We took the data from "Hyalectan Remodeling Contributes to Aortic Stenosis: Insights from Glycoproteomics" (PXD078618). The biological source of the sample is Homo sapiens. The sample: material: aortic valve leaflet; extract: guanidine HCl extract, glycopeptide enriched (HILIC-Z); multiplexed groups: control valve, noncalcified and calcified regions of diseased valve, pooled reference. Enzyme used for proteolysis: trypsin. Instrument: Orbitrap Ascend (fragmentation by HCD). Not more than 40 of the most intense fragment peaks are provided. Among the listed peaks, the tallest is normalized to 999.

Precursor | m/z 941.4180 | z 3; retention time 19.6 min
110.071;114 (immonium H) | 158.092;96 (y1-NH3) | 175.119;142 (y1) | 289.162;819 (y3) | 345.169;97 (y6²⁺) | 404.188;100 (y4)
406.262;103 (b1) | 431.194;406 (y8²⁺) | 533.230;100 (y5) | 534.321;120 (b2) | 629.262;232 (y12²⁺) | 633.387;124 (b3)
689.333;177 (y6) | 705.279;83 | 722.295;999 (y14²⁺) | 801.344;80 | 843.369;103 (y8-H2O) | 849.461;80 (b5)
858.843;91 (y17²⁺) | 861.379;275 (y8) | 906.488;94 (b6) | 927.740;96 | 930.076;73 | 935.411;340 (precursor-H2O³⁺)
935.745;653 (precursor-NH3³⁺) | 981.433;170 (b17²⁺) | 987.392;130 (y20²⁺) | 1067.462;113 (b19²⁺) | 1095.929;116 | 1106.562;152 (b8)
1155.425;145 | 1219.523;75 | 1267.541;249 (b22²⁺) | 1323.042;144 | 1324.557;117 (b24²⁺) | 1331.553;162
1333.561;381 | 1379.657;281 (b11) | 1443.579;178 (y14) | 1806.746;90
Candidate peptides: {"[+304.2071]-TQVSEGAEASDGESHGDGDREDGGR": "99%"}
Modified residues: a TMTpro tag on the N-terminus
Formula: C103[13C]7H173N35[15N]2O50
Precursor mass error: +0.5 ppm
Explained intensity: 82%
Bond coverage: 14 of 24
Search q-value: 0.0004
Precursor neutral mass: 2821.232 Da